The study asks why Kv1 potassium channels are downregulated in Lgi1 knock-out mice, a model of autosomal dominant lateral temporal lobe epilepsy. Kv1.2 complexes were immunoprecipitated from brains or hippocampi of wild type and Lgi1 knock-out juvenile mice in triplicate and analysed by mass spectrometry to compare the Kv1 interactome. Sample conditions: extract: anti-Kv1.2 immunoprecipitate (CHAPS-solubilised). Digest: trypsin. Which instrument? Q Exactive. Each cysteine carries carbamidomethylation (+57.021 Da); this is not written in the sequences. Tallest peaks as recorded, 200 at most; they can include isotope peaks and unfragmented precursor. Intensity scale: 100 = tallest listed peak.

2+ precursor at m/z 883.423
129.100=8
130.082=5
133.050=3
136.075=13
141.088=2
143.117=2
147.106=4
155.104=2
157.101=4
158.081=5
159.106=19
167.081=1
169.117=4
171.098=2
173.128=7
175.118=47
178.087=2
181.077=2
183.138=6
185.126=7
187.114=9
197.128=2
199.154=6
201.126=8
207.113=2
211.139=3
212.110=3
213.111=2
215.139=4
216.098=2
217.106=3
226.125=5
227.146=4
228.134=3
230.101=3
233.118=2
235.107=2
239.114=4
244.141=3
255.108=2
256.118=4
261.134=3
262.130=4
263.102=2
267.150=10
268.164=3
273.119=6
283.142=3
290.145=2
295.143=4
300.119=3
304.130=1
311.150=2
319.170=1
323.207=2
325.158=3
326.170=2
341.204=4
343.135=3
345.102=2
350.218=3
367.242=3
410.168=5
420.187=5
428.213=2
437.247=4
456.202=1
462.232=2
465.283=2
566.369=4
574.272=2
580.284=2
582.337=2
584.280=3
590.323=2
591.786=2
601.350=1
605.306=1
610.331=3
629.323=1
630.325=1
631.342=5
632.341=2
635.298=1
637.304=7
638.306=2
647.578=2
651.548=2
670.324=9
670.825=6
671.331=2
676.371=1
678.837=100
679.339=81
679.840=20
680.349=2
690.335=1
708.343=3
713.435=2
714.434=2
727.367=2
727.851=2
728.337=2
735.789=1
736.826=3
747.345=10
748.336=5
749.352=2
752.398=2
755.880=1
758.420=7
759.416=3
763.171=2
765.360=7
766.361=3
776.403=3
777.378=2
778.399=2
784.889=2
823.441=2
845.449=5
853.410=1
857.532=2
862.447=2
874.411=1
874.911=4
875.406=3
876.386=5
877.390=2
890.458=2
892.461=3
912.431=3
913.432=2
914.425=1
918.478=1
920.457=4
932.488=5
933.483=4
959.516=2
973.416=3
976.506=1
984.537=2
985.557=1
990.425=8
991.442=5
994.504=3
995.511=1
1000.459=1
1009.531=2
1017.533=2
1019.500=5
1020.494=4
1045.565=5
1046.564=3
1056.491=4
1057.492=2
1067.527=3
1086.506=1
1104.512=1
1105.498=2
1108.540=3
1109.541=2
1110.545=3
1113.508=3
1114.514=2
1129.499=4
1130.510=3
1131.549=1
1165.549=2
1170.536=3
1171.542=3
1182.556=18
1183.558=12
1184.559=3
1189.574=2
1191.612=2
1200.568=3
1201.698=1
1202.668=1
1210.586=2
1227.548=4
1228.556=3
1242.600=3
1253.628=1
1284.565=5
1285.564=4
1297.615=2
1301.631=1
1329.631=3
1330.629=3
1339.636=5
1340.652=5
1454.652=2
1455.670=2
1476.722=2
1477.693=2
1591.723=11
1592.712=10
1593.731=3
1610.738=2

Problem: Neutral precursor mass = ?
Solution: 1764.831 Da, the result of (m/z minus 1.00728) times 2.

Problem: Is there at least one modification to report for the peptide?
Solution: No, nothing to report.

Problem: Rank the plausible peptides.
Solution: FFDPLRNEYFFDR [0.99]

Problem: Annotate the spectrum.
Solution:
ion	m/z
imm. Y	136.075
y1	175.118
int(FD-CO)	235.107
int(FD)	263.102
a2	267.150
y2-NH3	273.119
y2	290.145
b2	295.143
int(DPL)	326.170
int(PLR)	367.242
b3	410.168
y3-NH3	420.187
y4	584.280
b9^2	591.786
int(PLRNE)	610.331
y10-NH3^2	670.324
y10-NH3^2+i	670.825
y10-NH3^2+2i	671.331
y10^2	678.837
y10^2+i	679.339
y10^2+2i	679.840
y5	747.345
b6	776.403
parent-H2O^2	874.411
parent-NH3^2	874.911
parent-NH3^2+i	875.406
y6	876.386
y6+i	877.390
b7	890.458
y7-NH3	973.416
y7	990.425
b8	1019.500
b8+i	1020.494
y8-NH3	1129.499
y8-NH3+i	1130.510
b9	1182.556
b9+i	1183.558
b9+2i	1184.559
y9-NH3	1242.600
a10	1301.631
b10	1329.631
b10+i	1330.629
y10-NH3	1339.636
y11-NH3	1454.652
b12	1591.723